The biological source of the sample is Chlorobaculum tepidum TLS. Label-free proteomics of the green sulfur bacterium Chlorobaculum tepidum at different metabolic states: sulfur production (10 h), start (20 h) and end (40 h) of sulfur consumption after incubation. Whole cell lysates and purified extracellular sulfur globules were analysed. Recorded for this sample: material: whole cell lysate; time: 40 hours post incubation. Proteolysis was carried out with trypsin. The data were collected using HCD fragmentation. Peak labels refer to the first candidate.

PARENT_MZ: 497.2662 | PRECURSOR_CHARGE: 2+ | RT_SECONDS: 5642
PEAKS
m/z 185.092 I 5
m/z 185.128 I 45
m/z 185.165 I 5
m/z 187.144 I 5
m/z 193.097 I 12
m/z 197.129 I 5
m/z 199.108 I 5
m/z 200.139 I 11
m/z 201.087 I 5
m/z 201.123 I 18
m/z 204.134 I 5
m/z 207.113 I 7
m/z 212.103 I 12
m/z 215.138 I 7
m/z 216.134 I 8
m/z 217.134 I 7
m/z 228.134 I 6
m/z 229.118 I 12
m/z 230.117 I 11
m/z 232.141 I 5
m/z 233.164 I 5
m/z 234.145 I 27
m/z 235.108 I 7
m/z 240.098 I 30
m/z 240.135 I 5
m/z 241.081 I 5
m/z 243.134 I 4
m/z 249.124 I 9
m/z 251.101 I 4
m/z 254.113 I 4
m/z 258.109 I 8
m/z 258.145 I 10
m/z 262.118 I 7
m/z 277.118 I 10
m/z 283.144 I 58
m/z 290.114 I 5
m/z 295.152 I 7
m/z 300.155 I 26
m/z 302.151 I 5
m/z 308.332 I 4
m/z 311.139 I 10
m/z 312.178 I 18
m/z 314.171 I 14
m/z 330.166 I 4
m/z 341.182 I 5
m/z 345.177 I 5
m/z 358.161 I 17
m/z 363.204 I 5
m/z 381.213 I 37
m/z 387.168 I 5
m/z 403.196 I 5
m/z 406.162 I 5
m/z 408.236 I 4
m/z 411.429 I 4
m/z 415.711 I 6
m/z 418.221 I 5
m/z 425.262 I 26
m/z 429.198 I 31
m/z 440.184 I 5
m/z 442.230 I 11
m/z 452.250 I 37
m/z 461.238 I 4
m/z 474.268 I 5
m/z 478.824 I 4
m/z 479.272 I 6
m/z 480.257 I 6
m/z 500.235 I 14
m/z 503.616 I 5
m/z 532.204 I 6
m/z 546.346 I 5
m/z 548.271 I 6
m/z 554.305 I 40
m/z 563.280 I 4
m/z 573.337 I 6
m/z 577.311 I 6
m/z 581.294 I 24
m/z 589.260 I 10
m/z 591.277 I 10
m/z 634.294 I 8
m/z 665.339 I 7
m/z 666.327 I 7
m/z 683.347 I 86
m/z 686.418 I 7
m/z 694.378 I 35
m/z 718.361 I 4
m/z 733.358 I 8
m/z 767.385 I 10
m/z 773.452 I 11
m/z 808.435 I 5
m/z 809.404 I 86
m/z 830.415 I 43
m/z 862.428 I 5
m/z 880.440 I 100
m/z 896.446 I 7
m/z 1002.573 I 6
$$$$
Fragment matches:
y2 234.15
y3 381.21
y4 452.25
y5 581.29
y6 694.38
y7 809.40
y8 880.44
b2 185.13
b3 300.16
y2-H2O 216.13
y3-H2O 363.20
y5-H2O 563.28
y8-H2O 862.43
internal LEA 314.17
internal DLE 358.16
internal ADLE 429.20
internal LEAF 461.24
Candidates, best first:
- IADLEAFSK, 99%
Error: -0.0 ppm
Share of listed intensity explained: 39%
Cleavages seen: 7 of 8
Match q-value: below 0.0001
Source protein: Oxidoreductase, short-chain dehydrogenase/reductase family (CT1774, Q8KBL2)